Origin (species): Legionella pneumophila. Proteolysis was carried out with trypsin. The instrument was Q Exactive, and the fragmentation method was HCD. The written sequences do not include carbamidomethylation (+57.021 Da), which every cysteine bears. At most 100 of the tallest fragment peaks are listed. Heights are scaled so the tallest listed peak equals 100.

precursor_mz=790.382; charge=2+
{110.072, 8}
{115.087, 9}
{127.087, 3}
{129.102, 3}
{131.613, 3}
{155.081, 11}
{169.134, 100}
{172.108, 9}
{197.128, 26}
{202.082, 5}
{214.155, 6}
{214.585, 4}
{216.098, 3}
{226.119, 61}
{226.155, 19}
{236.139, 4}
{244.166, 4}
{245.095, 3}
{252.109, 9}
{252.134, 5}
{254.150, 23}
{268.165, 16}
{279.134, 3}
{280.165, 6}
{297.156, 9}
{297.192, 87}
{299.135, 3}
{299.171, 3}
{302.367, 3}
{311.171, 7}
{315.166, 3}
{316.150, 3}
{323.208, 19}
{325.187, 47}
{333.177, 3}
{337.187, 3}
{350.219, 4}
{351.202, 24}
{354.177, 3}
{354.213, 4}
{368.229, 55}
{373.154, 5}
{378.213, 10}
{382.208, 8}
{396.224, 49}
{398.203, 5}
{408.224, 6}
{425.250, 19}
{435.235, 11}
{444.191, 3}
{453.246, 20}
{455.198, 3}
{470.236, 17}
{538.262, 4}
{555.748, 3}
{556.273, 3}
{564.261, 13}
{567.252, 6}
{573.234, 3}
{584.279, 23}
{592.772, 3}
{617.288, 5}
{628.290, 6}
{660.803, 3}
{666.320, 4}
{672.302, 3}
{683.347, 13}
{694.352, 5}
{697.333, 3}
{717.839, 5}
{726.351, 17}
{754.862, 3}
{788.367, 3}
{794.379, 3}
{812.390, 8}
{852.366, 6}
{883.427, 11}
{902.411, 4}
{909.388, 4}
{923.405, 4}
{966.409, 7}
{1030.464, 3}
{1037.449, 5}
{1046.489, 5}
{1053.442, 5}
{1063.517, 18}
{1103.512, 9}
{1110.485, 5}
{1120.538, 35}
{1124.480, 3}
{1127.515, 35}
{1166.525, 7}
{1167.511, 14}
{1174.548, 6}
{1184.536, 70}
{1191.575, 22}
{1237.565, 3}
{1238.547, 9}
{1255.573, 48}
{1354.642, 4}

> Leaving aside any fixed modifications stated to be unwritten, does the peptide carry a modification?
Yes, it carries oxidation on M8.

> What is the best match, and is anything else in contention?
1. AGPVAGPM[Oxidation]AEVNHNSL	0.99

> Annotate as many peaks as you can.
Imm-H (110.07); internal GP-CO (127.09); internal GP (155.08); internal PV-CO (169.13); internal PV (197.13); internal NS (202.08); b3 (226.12); internal PM[Oxidation] (245.10); internal NH (252.11); internal GPV (254.15); internal PVA (268.17); a4 (297.19); y3-H2O (315.17); y3-NH3 (316.15); b4 (325.19); y3 (333.18); a5 (368.23); internal AGPM[Oxidation] (373.15); b5-H2O (378.21); b5 (396.22); a6 (425.25); b6-H2O (435.24); b6 (453.25); y4 (470.24); y10-NH3^2 (555.75); y10^2 (564.26); y5-NH3 (567.25); y5 (584.28); y11^2 (592.77); y12^2 (628.29); y6-NH3 (666.32); y6 (683.35); y14-CH4SO^2 (694.35); b8 (697.33); y14-NH3^2 (717.84); y14^2 (726.35); y15^2 (754.86); y7-H2O (794.38); y7 (812.39); y8 (883.43); y9 (1030.46); y10-CH4SO (1063.52); y10-NH3 (1110.49); y11-CH4SO (1120.54); y10 (1127.52); y11-H2O (1166.53); y11-NH3 (1167.51); y11 (1184.54); y12-CH4SO (1191.58); y12-H2O (1237.57); y12-NH3 (1238.55); y12 (1255.57); y13 (1354.64)

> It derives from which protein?
Cytochrome C (C3928_15345, A0A2S6EUE1), residues 306 to 321; number of other genes with the same peptide: 6.